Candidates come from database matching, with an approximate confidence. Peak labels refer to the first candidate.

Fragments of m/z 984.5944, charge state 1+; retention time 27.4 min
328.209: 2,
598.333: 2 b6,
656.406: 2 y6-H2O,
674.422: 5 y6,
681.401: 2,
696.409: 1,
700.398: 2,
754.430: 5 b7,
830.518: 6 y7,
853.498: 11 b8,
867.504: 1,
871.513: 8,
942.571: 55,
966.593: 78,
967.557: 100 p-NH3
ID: GPRSSLRVL
Match probability: 99%
Elemental formula: C42H77N15O12
Calculated monoisotopic mass: 983.5876 Da
Error: -0.5 ppm
Order not fixed by the main ion series: G1-P2, S4-L6

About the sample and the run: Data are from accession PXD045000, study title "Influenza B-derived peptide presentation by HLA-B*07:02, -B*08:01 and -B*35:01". Sample species: Homo sapiens. Sample conditions: strain: C1R.B*07:02; material: B-lymphoblastoid cells; genotype: transfected with HLA-B*07:02; treatment: uninfected; extract: HLA class I peptides immunopurified with W6/32 antibody; fraction: pool 5. No digest: the peptides were measured without adding a protease. The instrument in this experiment was Q Exactive.